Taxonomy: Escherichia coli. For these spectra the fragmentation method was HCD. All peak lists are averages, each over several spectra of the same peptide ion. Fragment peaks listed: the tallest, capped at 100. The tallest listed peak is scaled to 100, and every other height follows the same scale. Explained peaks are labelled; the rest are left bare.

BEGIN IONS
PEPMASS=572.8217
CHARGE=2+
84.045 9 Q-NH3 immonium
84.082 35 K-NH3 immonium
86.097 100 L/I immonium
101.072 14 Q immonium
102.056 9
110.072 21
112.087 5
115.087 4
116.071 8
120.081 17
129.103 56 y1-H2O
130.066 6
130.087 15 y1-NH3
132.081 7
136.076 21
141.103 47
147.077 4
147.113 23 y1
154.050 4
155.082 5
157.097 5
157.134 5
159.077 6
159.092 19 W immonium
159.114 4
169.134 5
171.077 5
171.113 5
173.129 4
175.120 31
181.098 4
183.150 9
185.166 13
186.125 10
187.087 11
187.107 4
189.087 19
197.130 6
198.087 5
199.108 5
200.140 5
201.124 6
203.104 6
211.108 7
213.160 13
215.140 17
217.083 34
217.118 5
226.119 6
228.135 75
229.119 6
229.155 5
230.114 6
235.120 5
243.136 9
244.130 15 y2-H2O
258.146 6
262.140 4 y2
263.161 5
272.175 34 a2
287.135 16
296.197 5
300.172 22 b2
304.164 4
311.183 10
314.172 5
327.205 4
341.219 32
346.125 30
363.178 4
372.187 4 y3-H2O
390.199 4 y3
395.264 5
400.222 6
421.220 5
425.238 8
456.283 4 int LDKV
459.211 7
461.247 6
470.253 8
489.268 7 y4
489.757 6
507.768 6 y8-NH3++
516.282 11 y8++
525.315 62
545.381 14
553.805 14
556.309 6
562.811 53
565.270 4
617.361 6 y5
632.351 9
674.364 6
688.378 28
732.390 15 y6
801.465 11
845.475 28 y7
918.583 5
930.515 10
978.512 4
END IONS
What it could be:
  LWLDKVQDK (0.99)
Modifications: none
Elemental formula: C53H85N13O15
Monoisotopic mass: 1143.6288 Da
Bond coverage: 8 of 8
Source protein: Regulatory ATPase RavA (ravA, P31473)
Position in protein: 175-183